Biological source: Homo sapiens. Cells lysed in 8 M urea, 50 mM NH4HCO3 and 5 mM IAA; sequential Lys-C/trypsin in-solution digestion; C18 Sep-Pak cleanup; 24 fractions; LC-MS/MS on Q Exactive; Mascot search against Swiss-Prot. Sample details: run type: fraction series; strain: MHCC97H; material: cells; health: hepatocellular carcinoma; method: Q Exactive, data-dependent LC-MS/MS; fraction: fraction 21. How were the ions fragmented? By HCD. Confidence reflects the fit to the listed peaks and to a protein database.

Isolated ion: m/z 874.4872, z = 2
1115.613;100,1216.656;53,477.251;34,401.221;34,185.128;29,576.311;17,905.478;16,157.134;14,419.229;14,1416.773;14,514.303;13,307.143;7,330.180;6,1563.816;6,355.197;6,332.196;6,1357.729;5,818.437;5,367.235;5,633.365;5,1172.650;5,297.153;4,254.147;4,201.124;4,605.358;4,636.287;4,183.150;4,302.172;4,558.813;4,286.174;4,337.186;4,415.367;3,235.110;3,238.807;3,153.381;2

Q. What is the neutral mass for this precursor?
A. 1746.960 Da, the result of (m/z minus 1.00728) times 2.

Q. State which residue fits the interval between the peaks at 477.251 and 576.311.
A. The spacing comes out at 99.060. That corresponds to valine (V), residue mass 99.068.

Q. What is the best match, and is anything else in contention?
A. {"ALFSITPLSELVGLC(+57.02)K": "near certain"}

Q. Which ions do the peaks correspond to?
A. 157.134 a(2); 185.128 b(2); 201.124 SI internal; 302.172 SIT internal; 307.143 y(2); 332.196 b(3); 401.221 b(4)-H2O; 419.229 b(4); 477.251 y(4); 514.303 b(5)-H2O; 576.311 y(5); 633.365 b(6); 818.437 y(7); 905.478 y(8); 1115.613 y(10); 1172.650 b(11); 1216.656 y(11); 1416.773 y(13); 1563.816 y(14)

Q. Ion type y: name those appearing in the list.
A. y2, y4, y5, y7, y8, y10, y11, y13 and y14.

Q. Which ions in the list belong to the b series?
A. b2, b3, b4, b6 and b11.

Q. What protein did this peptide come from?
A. Condensin complex subunit 3 (NCAPG, Q9BPX3), residues 303 to 318.

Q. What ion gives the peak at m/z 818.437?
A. It is y(7) at m/z 818.437: the last 7 residues (ELVGLCK), charge 1+.